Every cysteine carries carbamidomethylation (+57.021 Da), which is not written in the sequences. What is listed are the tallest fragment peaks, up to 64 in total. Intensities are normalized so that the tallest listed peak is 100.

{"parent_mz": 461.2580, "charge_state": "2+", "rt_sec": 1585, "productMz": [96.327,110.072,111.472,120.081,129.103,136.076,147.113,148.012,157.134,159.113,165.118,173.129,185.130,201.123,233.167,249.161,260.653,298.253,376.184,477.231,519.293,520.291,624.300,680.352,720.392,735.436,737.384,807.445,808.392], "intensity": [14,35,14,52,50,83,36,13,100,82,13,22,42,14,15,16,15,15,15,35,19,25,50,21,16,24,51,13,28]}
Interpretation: ALLFTNDK
How sure: secure, 99%
Other possibilities: none found
Molecular formula: C42H68N10O13
Observed mass: 920.501 Da
Peak assignments:
- a2, 157.134
- imm. F, 120.081
- y6, 737.384
- y5, 624.300
- y1-H2O, 129.103
- b2, 185.130
- y1, 147.113
- y4, 477.231
- y3, 376.184

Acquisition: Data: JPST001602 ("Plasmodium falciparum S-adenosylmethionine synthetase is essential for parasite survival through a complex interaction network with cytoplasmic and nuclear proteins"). Sample conditions: organism: Plasmodium falciparum; strain: NF54; extract: streptavidin pull-down of biotinylated proteins; method: nanoLC-MS/MS Orbitrap Exploris 480 DDA positive mode. Enzyme used for proteolysis: trypsin. Method used for fragmentation: HCD.